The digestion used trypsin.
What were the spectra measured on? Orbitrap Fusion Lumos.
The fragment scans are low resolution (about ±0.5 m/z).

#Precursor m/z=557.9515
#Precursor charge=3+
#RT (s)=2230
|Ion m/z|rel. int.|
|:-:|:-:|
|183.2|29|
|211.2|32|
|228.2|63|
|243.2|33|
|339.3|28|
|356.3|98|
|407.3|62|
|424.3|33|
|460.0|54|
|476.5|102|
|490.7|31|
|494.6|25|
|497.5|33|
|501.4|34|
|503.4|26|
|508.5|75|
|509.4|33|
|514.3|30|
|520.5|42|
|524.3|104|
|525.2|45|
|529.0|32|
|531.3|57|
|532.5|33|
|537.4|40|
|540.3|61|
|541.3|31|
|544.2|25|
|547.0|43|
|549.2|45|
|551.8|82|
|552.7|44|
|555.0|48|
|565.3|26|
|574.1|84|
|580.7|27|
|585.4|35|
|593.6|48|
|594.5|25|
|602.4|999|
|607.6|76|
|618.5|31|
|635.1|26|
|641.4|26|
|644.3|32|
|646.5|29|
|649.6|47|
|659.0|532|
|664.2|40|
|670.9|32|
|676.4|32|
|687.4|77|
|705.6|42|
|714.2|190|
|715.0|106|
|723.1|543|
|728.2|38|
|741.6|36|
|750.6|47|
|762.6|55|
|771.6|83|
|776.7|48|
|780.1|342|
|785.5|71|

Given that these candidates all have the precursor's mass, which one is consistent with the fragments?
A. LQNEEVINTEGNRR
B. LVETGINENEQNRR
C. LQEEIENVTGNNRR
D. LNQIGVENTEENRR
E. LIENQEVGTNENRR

D; LNQIGVENTEENRR. Series b and y, matched ions: 4 for A, 1 for B, 1 for C, 9 for D and 6 for E.

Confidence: high
Annotated peaks:
524.3 → y8++
574.1 → y9++
602.4 → y10++
659.0 → y11++
723.1 → y12++
780.1 → y13++
228.2 → b2
356.3 → b3
476.5 → b9-H2O++ or y12-H2O+++
714.2 → y12-H2O++ or y12-NH3++